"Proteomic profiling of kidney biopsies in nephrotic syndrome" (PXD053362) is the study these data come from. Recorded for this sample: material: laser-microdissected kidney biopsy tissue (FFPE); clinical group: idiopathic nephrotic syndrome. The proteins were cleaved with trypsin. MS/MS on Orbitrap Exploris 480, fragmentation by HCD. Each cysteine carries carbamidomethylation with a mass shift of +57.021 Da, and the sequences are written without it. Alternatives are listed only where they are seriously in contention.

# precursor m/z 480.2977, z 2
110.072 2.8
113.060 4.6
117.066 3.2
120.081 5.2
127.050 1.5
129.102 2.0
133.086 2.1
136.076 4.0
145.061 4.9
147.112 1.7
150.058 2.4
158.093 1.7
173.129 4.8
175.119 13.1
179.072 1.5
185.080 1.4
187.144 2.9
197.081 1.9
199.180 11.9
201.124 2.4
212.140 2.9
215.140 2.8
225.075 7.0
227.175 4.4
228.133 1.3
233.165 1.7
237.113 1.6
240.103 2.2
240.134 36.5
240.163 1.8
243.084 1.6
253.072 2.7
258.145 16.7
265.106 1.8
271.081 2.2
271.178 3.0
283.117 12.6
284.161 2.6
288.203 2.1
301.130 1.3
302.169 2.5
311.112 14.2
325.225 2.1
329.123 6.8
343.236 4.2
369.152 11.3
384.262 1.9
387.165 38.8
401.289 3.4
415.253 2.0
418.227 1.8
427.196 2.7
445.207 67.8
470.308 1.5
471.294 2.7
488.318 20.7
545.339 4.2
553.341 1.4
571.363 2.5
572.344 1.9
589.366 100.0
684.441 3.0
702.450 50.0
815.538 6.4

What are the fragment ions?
{"589.37": "y5", "702.45": "y6", "240.13": "b3-H2O", "488.32": "y4", "258.15": "b3", "175.12": "y1", "199.18": "int. LI-CO", "815.54": "y7", "145.06": "b2", "173.13": "int. SL-CO", "227.18": "int. LI", "401.29": "y3", "117.07": "a2", "271.18": "y2-NH3", "684.44": "y6-H2O", "187.14": "int. IT-CO", "215.14": "int. IT", "471.29": "p-H2O++", "284.16": "int. ITS-H2O", "302.17": "int. ITS", "201.12": "int. SL", "288.20": "y2", "415.25": "int. SLIT", "384.26": "y3-NH3", "572.34": "y5-NH3", "158.09": "y1-NH3", "127.05": "b2-H2O", "470.31": "y4-H2O"}

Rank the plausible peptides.
GSLITSLLR
Probability correct: 99%

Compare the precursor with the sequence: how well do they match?
Compared with the calculated m/z (480.2978), the error amounts to -0.3 ppm.

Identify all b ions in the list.
b2 and b3.

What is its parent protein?
Quinone oxidoreductase PIG3 (TP53I3, Q53FA7), residues 259 to 267.